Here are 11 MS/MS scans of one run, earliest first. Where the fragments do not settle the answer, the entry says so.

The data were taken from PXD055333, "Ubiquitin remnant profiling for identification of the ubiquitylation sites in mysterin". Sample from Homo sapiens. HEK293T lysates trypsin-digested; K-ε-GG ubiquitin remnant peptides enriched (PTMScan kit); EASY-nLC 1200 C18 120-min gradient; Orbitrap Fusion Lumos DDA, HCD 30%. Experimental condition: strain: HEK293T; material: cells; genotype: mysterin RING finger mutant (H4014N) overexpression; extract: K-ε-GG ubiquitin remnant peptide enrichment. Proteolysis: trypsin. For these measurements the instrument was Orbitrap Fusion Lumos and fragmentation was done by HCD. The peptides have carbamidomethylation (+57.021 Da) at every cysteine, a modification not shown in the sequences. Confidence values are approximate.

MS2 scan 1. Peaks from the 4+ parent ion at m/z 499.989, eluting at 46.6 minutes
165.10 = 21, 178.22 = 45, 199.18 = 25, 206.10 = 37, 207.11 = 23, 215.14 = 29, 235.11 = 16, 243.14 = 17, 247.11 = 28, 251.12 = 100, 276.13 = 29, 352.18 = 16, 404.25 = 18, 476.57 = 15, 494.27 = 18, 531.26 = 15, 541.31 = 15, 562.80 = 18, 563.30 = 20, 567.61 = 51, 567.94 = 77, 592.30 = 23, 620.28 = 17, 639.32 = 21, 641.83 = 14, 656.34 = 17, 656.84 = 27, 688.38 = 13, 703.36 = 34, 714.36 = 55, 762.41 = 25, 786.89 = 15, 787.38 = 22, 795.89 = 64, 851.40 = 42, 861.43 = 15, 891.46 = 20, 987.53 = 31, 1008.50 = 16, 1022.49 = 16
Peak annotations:
mz,ion
404.25,y4
541.31,y5
688.38,y6
987.53,y8
494.27,y8++
562.80,y9++
656.84,y11++
714.36,y12++
476.57,y12+++
795.89,y13++
786.89,y13-H2O++
787.38,y13-NH3++
851.40,y14-NH3++
251.12,a2
276.13,int(FQ)
563.30,y9++ iso1
Call: MFQYDSTHGK(gg)FHGTVK
Confidence: near certain, 99%
Calculated mass: 1995.9261 Da | Protein's organism: Homo sapiens | Stretches of unproven order: M1-Q3, S6-T7, G9-K10, G13-K16

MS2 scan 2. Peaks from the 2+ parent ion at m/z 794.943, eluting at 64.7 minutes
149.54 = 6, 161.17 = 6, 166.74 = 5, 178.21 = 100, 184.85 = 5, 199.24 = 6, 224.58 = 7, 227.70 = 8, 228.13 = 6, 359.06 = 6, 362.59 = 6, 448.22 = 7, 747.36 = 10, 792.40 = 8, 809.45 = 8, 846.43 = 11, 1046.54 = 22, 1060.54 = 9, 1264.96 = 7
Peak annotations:
mz,ion
448.22,y4
747.36,y7
846.43,y8
1046.54,y10
Call: VSK(gg)ISLVDLAGSER isolated at M+1
Confidence: very likely, 85%
Calculated mass: 1586.8628 Da | Stretches of unproven order: V1-I4, S5-L6, D8-A10, G11-R14

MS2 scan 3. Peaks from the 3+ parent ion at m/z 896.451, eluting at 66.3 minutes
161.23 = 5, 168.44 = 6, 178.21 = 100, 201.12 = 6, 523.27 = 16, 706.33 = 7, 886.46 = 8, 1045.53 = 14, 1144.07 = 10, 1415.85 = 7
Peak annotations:
mz,ion
706.33,y7
1045.53,y9
523.27,y9++
Call: ADLGLWRGEEVTLSNPK(gg)GSQEGTK isolated at M+1
Confidence: toss-up, 50%
Could also be: ADLGLWRGEEVTLSN(deam)PK(gg)GSQEGTK, long shot, 10%
The extra dalton could be deamidation or an isotope peak.

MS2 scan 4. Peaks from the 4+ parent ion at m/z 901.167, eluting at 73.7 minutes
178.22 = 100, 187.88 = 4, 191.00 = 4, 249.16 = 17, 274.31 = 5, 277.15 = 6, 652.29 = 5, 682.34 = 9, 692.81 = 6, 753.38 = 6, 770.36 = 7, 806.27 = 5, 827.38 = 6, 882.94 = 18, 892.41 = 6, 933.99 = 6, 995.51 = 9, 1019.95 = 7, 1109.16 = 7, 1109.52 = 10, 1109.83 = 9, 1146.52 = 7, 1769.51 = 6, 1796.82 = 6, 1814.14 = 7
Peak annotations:
mz,ion
682.34,y6
753.38,y7
995.51,y9
882.94,y15++
1146.52,y29+++
277.15,b2
249.16,a2
Call: YLTNAYSRDEFTNTCPSDK(gg)EVEIAYSDVAK isolated at M+1
Confidence: toss-up, 60%

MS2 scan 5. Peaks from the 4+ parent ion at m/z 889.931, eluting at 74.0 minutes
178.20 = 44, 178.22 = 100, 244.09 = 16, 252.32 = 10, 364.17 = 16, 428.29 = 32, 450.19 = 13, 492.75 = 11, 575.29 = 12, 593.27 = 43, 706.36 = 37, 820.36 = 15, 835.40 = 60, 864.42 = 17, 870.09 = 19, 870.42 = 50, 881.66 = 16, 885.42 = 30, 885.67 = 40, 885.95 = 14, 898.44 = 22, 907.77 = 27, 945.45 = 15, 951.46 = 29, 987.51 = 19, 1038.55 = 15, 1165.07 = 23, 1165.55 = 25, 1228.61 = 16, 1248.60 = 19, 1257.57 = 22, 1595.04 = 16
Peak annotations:
mz,ion
364.17,y3
593.27,y6
706.36,y7
835.40,y8
864.42,b6
870.09,b22+++
907.77,b23+++
885.42,precursor-NH3++++
870.42,b22+++ iso1
885.67,precursor-NH3++++ iso1
Call: K(gg)SEIEYYAMLAKTGVHHYSGNNIELGTACGK isolated at M+1
Confidence: toss-up, 50%
Could also be: KSEIEYYAMLAK(gg)TGVHHYSGNNIELGTACGK isolated at M+1, long shot, 10%
Too few site-determining ions to place the modification firmly.

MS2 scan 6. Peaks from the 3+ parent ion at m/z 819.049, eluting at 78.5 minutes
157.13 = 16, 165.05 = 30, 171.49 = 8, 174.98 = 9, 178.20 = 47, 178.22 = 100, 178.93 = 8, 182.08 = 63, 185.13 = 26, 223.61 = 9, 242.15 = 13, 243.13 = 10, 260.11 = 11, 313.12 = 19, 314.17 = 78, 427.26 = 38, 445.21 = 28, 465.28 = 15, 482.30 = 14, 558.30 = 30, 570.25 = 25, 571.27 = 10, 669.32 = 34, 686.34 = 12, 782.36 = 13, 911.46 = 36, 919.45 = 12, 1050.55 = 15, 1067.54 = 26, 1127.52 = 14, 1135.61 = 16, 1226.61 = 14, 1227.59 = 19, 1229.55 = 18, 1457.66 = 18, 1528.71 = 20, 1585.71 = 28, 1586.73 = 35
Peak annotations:
mz,ion
182.08,y1
313.12,y2
1229.55,y10
1457.66,y12
1585.71,y14
185.13,b2
314.17,b3
427.26,b4
558.30,b5
1127.52,b12
1226.61,b13
157.13,a2
260.11,int(AGM)
445.21,int(AELM)
Call: IAELMPGASGAEVK(gg)GVCTEAGMY
Confidence: very likely, 90%
Calculated mass: 2454.1229 Da | Protein's organism: Homo sapiens | Stretches of unproven order: I1-A2, P6-S9, G10-A11, K14-G21

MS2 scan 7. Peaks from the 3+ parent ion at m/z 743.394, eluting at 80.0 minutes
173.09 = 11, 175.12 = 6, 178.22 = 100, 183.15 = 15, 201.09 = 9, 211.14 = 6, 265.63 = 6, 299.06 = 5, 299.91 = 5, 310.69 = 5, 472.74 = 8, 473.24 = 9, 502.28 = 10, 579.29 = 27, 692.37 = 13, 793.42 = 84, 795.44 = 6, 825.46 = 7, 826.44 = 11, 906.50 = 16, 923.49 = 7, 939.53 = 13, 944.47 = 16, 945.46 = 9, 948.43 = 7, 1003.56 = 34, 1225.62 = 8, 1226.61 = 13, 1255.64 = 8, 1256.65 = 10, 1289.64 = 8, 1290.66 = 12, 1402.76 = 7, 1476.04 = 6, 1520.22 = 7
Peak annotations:
mz,ion
175.12,y1
579.29,y4
692.37,y5
793.42,y6
906.50,y7
1003.56,y8
502.28,y8++
1289.64,y11
201.09,b2
826.44,b7
939.53,b8
1225.62,b11
825.46,b15++
173.09,a2
183.15,int(PI-CO)
211.14,int(PI)
Call: AENGK(gg)LVIN(deam)GNPITIFQER
Confidence: likely, 75%
Could also be: AENGK(gg)LVINGN(deam)PITIFQER, long shot, 15%
Protein's organism: Homo sapiens

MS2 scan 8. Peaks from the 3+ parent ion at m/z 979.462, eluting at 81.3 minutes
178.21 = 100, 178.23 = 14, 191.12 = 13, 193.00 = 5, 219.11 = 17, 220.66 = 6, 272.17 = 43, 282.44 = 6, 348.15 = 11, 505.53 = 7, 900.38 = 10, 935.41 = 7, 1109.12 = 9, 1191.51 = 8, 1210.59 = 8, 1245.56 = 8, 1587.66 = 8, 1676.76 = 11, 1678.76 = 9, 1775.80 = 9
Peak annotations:
mz,ion
272.17,y2
900.38,y7
1191.51,y9
1676.76,y13
1775.80,y14
1245.56,y21++
219.11,b2
348.15,b3
191.12,a2
Call: AFEVSEN(deam)GNLVVSGK(gg)VYQWDDPDPR
Confidence: likely, 70%
Could also be: AFEVSENGN(deam)LVVSGK(gg)VYQWDDPDPR, long shot, 15%
Protein's organism: Homo sapiens

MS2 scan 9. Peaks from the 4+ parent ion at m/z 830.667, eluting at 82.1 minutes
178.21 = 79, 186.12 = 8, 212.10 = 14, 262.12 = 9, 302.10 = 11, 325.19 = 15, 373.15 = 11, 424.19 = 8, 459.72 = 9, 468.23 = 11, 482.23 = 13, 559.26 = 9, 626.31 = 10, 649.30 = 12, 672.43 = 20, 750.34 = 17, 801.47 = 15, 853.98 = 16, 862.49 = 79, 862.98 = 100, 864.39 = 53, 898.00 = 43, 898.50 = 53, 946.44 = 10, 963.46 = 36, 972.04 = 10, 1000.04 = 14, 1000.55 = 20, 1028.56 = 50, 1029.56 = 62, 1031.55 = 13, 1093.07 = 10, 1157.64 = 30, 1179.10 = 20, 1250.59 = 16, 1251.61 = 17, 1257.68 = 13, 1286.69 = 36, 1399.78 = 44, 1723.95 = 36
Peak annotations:
mz,ion
672.43,y6
801.47,y7
1157.64,y9
1286.69,y10
1399.78,y11
1723.95,y14
862.49,y14++
898.00,y15++
1000.04,y17++
1028.56,y18++
1093.07,y19++
1179.10,y21++
649.30,b5
750.34,b6
864.39,b7
963.46,b8
482.23,b8++
853.98,y14-NH3++
424.19,b7-NH3++
946.44,b8-NH3
559.26,b10-H2O++
212.10,int(PN)
302.10,int(GDE)
325.19,int(PNI)
862.98,y14++ iso1
898.50,y15++ iso1
1000.55,y17++ iso1
Call: YGK(gg)DATNVGDEGGFAPNILENK(gg)EGLELLK
Confidence: likely, 70%

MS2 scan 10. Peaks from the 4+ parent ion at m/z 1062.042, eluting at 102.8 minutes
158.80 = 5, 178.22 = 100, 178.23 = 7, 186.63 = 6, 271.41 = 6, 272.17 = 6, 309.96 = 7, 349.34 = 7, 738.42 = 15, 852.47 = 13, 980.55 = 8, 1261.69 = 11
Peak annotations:
mz,ion
272.17,y2
738.42,y6
852.47,y7
980.55,y8
1261.69,b21++
Call: QALDK(gg)LN(deam)GFQLENFTLKVAYIPDEMAAQQNPLQQPR isolated at M+1
Confidence: toss-up, 40%
Could also be: QALDK(gg)LNGFQLEN(deam)FTLKVAYIPDEMAAQQNPLQQPR isolated at M+1, long shot, 10%

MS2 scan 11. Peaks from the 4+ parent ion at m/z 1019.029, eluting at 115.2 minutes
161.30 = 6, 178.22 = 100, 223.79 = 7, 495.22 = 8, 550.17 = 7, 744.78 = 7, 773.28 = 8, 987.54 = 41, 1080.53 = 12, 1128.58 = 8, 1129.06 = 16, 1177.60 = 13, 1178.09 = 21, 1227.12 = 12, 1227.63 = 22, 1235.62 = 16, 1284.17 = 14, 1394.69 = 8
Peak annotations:
mz,ion
987.54,y9
1235.62,y11
1128.58,y29+++
1080.53,b9
1177.60,b19++
1227.12,b20++
1227.63,b20++ iso1
Call: GFKDQIYDIFQK(gg)LNSNTQVVLLSATM(ox)PSDVLEVTK isolated at M+1
Confidence: toss-up, 50%